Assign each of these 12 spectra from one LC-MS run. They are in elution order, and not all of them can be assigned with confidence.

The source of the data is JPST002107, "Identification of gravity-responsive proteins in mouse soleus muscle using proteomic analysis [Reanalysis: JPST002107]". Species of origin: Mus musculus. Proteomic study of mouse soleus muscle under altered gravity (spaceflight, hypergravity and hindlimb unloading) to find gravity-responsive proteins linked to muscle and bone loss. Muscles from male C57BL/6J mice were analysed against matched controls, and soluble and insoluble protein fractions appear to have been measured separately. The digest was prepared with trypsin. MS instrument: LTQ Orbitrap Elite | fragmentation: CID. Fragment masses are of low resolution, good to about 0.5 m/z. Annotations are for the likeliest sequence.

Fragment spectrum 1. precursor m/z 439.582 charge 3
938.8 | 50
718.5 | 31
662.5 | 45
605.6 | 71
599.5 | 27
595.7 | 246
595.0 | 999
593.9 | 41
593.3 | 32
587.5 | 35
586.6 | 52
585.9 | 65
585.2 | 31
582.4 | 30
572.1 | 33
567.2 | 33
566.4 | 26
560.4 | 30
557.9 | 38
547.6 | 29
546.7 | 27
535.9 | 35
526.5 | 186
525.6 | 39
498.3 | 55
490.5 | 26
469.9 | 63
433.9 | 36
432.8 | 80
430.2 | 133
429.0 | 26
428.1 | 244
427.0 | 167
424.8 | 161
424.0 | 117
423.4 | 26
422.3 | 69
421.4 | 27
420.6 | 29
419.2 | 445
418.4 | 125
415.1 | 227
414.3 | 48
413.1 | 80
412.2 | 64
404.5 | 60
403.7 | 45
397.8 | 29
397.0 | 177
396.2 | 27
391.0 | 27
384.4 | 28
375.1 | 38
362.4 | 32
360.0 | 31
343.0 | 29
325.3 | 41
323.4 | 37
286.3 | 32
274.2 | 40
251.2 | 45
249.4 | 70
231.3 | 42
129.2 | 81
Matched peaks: 718.5 [y6]; 595.0 [y9^2 +H[Carbamidomethyl]IY]; 397.0 [y9^3]; 129.2 [y1-H2O]; 418.4 [b3-H2O]; 419.2 [b3-NH3]; 526.5 [b8-H2O^2]
Best match: KH[Carbamidomethyl]IYIDKNTK
Confidence: 0.45
Other contenders: K[Carbamidomethyl]HIYIDKNTK (prob. 0.05); [Carbamidomethyl]-KHIYIDKNTK (prob. 0.05)

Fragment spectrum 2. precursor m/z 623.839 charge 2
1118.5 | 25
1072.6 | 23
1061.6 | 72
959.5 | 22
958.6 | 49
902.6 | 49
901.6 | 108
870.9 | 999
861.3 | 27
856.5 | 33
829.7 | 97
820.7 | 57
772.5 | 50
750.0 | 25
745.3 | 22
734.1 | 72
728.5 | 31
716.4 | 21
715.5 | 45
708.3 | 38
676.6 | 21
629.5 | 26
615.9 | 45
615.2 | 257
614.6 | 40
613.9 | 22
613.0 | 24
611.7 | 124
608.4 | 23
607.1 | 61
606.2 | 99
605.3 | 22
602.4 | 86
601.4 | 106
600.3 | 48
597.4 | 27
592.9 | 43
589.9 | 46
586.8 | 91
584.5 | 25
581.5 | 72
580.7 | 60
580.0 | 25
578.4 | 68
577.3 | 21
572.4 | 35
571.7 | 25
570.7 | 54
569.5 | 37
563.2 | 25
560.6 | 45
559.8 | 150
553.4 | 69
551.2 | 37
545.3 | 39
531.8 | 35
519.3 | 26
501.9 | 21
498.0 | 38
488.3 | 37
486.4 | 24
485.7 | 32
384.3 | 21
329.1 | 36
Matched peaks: 488.3 [y4]; 601.4 [y5 +L]; 715.5 [y6 +N]; 901.6 [y8 +SV]; 1061.6 [y9 +C[Carbamidomethyl]]; 1072.6 [b9]; 329.1 [b2-NH3]; 716.4 [y6 isotope]; 902.6 [y8 isotope]
Best match: K[Carbamidomethyl]C[Carbamidomethyl]SVNLANKR
Confidence: 0.15
Other contenders: [Carbamidomethyl]-KC[Carbamidomethyl]SVNLANKR (prob. 0.10)

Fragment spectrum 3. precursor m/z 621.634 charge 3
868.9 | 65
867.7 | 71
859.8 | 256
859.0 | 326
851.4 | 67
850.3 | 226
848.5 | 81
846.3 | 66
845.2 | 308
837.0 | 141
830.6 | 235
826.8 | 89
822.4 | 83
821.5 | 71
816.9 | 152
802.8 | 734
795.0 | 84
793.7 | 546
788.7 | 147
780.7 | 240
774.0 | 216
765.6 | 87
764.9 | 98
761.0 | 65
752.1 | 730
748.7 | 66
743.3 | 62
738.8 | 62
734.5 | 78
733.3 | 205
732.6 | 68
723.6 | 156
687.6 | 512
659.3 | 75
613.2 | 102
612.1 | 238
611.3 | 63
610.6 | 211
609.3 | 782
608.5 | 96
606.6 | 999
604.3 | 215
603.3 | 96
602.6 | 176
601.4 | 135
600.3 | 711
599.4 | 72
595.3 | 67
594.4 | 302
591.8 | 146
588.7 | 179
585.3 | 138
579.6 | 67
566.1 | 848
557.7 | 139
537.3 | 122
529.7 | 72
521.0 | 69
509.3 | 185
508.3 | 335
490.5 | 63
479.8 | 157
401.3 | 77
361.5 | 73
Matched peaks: no ion series assigned
Best match: no reliable match

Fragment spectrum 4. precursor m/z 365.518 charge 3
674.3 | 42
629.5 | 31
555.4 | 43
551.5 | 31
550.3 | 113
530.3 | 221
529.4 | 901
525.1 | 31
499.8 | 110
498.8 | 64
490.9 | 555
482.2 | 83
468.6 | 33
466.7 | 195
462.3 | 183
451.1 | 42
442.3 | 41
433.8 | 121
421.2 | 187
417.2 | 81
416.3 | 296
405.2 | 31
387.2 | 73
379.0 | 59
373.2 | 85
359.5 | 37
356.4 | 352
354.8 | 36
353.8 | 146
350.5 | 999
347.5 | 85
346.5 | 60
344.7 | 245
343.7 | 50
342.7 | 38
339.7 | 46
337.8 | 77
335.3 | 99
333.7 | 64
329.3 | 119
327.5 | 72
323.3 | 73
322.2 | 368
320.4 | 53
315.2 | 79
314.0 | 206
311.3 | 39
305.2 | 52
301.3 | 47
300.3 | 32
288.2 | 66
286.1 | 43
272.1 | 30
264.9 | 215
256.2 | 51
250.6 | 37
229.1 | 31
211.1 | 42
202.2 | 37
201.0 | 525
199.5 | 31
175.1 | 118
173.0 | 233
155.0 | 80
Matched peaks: 175.1 [y1 +R]; 322.2 [y2 +F]; 421.2 [y3 +V]; 550.3 [y4 +E]; 462.3 [y7^2 +NMK]; 490.9 [y8^2 +G]; 286.1 [b3 +[Carbamidomethyl]-GGN]; 674.3 [b6 +MKE]; 551.5 [y4 isotope]
Best match: [Carbamidomethyl]-GGNMKEVFR
Confidence: 0.45
Other contenders: GGNM[Carbamidomethyl]KEVFR (prob. 0.30)

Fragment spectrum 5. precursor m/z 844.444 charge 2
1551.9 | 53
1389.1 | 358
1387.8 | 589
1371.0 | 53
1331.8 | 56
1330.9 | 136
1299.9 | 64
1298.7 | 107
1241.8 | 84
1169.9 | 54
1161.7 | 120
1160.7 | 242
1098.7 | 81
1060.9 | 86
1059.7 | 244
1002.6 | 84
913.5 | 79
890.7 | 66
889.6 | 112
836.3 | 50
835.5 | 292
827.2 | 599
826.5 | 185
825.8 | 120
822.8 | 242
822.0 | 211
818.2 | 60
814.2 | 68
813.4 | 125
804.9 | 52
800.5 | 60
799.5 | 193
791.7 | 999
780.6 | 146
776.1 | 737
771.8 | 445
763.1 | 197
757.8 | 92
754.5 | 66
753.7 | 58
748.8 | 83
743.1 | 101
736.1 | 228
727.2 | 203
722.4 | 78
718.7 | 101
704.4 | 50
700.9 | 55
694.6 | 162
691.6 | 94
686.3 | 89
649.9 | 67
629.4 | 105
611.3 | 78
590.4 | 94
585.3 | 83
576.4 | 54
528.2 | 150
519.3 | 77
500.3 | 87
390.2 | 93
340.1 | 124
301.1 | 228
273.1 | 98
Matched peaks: 390.2 [y4]; 519.3 [y5 +E]; 590.4 [y6 +A]; 889.6 [y8 +NK[Carbamidomethyl]]; 1002.6 [y9 +L]; 1059.7 [y10 +G]; 1160.7 [y11 +T]; 1330.9 [y13 +GL]; 1387.8 [y14 +G]; 694.6 [y14^2]; 776.1 [y15^2 +Y]; 301.1 [b2 +HY]; 528.2 [b5 +GGL]; 629.4 [b6 +T]; 686.3 [b7 +G]; 799.5 [b8 +L]; 913.5 [b9 +N]; 1098.7 [b10 +K[Carbamidomethyl]]; 1298.7 [b12 +AE]; 736.1 [b14^2 +TA]; 771.8 [b15^2 +A]; 340.1 [b3-H2O]; 611.3 [b6-H2O]; 273.1 [a2]; 500.3 [a5]; 835.5 [p-H2O^2]; 800.5 [b8 isotope]; 890.7 [y8 isotope]; 1060.9 [y10 isotope]; 1161.7 [y11 isotope]; 1299.9 [b12 isotope]; 1331.8 [y13 isotope]
Best match: HYGGLTGLNK[Carbamidomethyl]AETAAK
Confidence: 0.75

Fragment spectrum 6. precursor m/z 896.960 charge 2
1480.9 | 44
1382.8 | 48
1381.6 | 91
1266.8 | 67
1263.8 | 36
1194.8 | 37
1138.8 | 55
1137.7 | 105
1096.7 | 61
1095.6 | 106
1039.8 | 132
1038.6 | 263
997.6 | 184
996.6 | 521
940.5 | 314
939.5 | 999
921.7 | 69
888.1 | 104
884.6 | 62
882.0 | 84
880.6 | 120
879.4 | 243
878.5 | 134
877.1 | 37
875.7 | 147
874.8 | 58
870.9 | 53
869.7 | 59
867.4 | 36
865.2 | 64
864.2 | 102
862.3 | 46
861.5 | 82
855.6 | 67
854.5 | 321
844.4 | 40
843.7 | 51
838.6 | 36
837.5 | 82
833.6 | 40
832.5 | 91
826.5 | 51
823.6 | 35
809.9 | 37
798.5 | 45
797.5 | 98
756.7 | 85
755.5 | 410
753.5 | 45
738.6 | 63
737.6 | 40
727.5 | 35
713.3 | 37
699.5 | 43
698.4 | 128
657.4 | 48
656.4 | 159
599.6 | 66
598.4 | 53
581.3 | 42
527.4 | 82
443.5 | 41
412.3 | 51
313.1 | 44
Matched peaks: 598.4 [y5]; 713.3 [y6 +D]; 939.5 [y8 +PE]; 1038.6 [y9 +V]; 1137.7 [y10 +V]; 1266.8 [y11 +E]; 1381.6 [y12 +D]; 1480.9 [y13 +V]; 412.3 [b4]; 527.4 [b5 +D]; 656.4 [b6 +E]; 755.5 [b7 +V]; 854.5 [b8 +V]; 581.3 [y5-NH3]; 837.5 [b8-NH3]; 727.5 [a7]; 826.5 [a8]; 888.1 [p-H2O^2]; 657.4 [b6 isotope]; 756.7 [b7 isotope]; 838.6 [b8-NH3 isotope]; 855.6 [b8 isotope]; 940.5 [y8 isotope]; 1138.8 [y10 isotope]; 1382.8 [y12 isotope]
Best match: [Carbamidomethyl]-VGVVDEVVPEDQVHSK
Confidence: 0.70

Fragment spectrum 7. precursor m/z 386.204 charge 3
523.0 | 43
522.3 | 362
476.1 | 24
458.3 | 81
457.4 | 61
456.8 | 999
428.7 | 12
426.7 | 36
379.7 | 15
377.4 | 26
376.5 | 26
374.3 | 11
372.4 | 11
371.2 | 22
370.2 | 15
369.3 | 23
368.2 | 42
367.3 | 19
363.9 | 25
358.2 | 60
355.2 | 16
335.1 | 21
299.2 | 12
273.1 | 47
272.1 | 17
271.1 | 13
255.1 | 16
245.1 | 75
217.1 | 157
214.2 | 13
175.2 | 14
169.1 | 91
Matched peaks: no ion series assigned
Best match: no peptide assigned

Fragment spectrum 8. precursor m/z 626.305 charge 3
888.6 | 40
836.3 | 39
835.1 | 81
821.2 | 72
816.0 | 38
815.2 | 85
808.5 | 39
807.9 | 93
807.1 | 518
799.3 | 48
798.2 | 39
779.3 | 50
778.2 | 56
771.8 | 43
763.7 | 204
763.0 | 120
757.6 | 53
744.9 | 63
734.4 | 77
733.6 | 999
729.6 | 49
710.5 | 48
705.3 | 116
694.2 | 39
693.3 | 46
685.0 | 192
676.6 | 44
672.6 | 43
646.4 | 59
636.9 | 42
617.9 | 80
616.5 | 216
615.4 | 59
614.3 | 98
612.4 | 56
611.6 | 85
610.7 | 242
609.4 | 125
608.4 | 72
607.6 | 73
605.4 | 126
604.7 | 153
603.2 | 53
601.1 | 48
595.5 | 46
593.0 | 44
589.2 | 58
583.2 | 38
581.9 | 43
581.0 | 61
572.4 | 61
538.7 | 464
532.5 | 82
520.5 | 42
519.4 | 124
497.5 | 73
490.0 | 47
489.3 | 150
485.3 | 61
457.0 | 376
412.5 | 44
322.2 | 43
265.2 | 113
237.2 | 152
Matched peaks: 589.2 [y6]; 685.0 [y13^2]; 457.0 [y13^3]; 733.6 [y14^2 +P]; 489.3 [y14^3]; 807.1 [y15^2 +F]; 888.6 [y16^2 +Y]; 265.2 [b2 +TY]; 237.2 [a2]; 538.7 [y15^3 or b9-H2O^2]; 616.5 [y12^2 or b10^2]
Best match: TYFPHFDVSHGSAQVKG
Confidence: 0.50
Other contenders: TYFPHFDVSH[Carbamidomethyl]GSAQVK (prob. 0.20)

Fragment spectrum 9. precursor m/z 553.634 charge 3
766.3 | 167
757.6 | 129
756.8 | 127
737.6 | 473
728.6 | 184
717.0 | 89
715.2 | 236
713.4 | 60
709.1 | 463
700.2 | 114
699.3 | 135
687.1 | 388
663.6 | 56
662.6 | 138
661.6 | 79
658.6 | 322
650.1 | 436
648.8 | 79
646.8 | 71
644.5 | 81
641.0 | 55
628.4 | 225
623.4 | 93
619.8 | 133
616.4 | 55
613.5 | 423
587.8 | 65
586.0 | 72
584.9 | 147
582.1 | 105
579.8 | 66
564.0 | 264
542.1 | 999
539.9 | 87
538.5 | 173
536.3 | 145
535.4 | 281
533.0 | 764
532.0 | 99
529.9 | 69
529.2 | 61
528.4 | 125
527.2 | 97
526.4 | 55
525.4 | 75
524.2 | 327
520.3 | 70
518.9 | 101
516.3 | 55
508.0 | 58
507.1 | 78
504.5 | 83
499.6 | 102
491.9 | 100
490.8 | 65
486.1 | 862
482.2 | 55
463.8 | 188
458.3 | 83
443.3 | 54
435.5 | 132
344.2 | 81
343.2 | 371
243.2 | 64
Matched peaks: 343.2 [y3 +PAR]; 458.3 [y4 +D]; 628.4 [y6 +GL]; 463.8 [y8^2 +LK[Carbamidomethyl]]; 528.4 [y9^2 +E]; 564.0 [y10^2 +A]; 613.5 [y11^2 +V]; 687.1 [y12^2 +F]; 737.6 [y13^2 +T]; 658.6 [b12^2]
Best match: ANTFVAELK[Carbamidomethyl]GLDPAR
Confidence: 0.35
Other contenders: [Carbamidomethyl]-ANTFVAELKGLDPAR (prob. 0.15); ANTFVAE[Carbamidomethyl]LKGLDPAR (prob. 0.10)

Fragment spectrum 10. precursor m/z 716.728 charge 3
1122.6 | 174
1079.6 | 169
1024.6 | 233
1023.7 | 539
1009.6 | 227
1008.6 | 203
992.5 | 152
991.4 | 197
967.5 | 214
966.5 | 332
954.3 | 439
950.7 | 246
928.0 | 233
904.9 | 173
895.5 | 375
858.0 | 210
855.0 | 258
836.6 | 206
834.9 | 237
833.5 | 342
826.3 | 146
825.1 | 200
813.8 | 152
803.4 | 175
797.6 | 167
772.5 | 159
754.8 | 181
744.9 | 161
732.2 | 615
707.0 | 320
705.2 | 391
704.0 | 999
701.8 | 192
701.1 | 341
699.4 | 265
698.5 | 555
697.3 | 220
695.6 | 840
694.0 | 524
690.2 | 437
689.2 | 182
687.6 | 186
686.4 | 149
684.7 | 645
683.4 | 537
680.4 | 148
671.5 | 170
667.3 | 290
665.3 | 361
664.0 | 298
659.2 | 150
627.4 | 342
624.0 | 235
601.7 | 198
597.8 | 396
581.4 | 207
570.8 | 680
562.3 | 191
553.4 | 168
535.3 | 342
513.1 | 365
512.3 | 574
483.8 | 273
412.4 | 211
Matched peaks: 895.5 [y8]; 1008.6 [y9 +L]; 1079.6 [y10 +A]; 535.3 [b9^2]; 570.8 [b10^2 +A]; 627.4 [b11^2 +L]; 684.7 [b12^2 +N]; 834.9 [b15^2 +SLT]; 928.0 [b17^2 +GE]
Best match: [Carbamidomethyl]-RAVEKLSVEALNSLTGEFK
Confidence: 0.40
Other contenders: RAVE[Carbamidomethyl]KLSVEALNSLTGEFK (prob. 0.15); RAVEK[Carbamidomethyl]LSVEALNSLTGEFK (prob. 0.10); RAVEKLSVE[Carbamidomethyl]ALNSLTGEFK (prob. 0.10)

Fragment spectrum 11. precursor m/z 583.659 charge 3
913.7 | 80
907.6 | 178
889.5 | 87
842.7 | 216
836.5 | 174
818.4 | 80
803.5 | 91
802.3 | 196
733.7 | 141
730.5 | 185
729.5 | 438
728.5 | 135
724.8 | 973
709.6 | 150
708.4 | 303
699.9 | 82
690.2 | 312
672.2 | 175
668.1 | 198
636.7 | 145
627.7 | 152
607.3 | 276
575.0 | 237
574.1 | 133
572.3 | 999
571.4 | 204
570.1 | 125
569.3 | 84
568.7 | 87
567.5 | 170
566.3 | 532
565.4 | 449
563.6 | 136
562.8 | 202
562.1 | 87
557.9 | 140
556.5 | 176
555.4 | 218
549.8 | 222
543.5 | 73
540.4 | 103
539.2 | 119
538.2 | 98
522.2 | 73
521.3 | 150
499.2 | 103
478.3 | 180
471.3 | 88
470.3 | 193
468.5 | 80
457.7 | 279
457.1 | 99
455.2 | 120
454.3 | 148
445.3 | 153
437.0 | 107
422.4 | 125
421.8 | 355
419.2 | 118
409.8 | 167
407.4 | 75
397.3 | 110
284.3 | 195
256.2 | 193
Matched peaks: 407.4 [y3 +LM[Oxidation]K]; 478.3 [y4 +A]; 607.3 [y5 +E]; 708.4 [y6 +T]; 836.5 [y7 +Q]; 907.6 [y8 +A]; 454.3 [y8^2]; 733.7 [y13^2]; 284.3 [b2 +[Carbamidomethyl]-IL]; 397.3 [b3 +L]; 468.5 [b4 +A]; 729.5 [b6 +NF]; 842.7 [b7 +L]; 421.8 [b7^2]; 521.3 [b9^2 +AQ]; 572.3 [b10^2 +T]; 636.7 [b11^2 +E]; 672.2 [b12^2 +A]; 728.5 [b13^2 +L]; 802.3 [b14^2 +M[Oxidation]]; 818.4 [y7-H2O]; 565.4 [b5-NH3]; 256.2 [a2]; 730.5 [b6 isotope]
Best match: [Carbamidomethyl]-ILLANFLAQTEALM[Oxidation]K
Confidence: 0.65

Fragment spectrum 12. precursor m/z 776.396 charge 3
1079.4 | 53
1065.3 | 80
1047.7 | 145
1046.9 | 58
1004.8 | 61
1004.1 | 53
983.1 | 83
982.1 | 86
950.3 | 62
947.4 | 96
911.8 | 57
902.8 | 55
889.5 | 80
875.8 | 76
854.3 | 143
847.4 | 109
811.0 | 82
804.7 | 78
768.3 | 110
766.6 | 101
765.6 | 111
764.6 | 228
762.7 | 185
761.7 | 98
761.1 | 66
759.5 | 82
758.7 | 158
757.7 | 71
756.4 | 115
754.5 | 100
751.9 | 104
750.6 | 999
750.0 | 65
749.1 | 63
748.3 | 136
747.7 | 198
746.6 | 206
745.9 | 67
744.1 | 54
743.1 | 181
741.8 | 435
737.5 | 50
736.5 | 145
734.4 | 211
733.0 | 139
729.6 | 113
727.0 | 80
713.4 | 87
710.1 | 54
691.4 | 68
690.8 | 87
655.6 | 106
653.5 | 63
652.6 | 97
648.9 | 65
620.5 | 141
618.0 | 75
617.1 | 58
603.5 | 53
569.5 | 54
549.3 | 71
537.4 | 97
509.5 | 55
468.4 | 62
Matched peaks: 549.3 [y5]; 620.5 [y6 +A]; 691.4 [y7 +A]; 889.5 [b17^2]; 947.4 [b18^2 +D]; 761.7 [b14^2 or y15^2]
Best match: VFQDKDAMLNAAFALAADISSK isolated at M+1
Confidence: 0.45
Other contenders: VFQ[Deamidated]DKDAMLNAAFALAADISSK (prob. 0.30); VFQDKDAMLN[Deamidated]AAFALAADISSK (prob. 0.10)
From protein: Delta(3,5)-Delta(2,4)-dienoyl-CoA isomerase, mitochondrial (Ech1, O35459)